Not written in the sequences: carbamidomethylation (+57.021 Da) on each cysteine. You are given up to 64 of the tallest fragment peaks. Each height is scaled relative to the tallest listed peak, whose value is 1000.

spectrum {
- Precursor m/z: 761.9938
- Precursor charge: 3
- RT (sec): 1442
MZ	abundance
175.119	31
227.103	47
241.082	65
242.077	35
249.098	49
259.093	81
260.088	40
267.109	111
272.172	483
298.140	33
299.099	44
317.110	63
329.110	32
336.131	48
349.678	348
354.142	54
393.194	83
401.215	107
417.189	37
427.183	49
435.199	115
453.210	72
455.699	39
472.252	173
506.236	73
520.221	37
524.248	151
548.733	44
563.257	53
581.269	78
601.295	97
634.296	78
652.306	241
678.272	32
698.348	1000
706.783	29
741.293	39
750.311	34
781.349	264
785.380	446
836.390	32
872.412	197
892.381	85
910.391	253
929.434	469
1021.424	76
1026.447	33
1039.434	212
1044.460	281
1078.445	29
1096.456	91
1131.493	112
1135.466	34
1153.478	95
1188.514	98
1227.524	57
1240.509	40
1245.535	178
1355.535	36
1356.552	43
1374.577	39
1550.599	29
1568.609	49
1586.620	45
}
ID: EHSVAGAEEEGGSDGSSPEAEPR (near certain, 99%)
Modifications: none
Molecular formula: C90H138N28O42
Monoisotopic mass: 2282.9523 Da
Error: +3.2 ppm
Share of listed intensity explained: 97%
Backbone bonds with an ion: 21 of 22
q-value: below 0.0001
Protein's organism: Cricetulus griseus
Measured neutral mass: 2282.960 Da
Peak identities: y1 = 175.12, int. PE = 227.10, int. EE-H2O = 241.08, int. GSD-H2O = 242.08, b2-H2O = 249.10, int. EE = 259.09, int. GSD = 260.09, b2 = 267.11, y2 = 272.17, int. PEA = 298.14, int. GGSD = 317.11, b3-H2O = 336.13, y6++ = 349.68, b3 = 354.14, y7++ = 393.19, y3 = 401.22, int. PEAE = 427.18, b4-H2O = 435.20, b4 = 453.21, b9++ = 455.70, y4 = 472.25, b5-H2O = 506.24, b10++ = 520.22, b5 = 524.25, b11++ = 548.73, b6-H2O = 563.26, b6 = 581.27, y5 = 601.30, b7-H2O = 634.30, b7 = 652.31, b14++ = 678.27, y6 = 698.35, b15++ = 706.78, b16-H2O++ = 741.29, b8 = 781.35, y7 = 785.38, y8 = 872.41, b9-H2O = 892.38, b9 = 910.39, y9 = 929.43, b10-H2O = 1021.42, y10-H2O = 1026.45, b10 = 1039.43, y10 = 1044.46, b11-H2O = 1078.45, b11 = 1096.46, y11 = 1131.49, b12-H2O = 1135.47, b12 = 1153.48, y12 = 1188.51, y13-H2O = 1227.52, b13 = 1240.51, y13 = 1245.54, b14 = 1355.54, y14 = 1374.58, b17-H2O = 1568.61, b17 = 1586.62

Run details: organism=Cricetulus griseus. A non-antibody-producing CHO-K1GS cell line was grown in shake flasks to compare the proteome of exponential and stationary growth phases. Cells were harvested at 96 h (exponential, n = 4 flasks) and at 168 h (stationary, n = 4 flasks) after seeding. Recorded for this sample: strain: CHO-K1GS (non-antibody producing); material: cell pellet; medium: CD FortiCHO with 4 mM L-glutamine; treatment: cycloheximide before harvest; dose: 100 µg/ml for 5 min; time: 96 h (exponential phase). Protease used: trypsin. Acquisition details: instrument Orbitrap Eclipse, fragmentation HCD.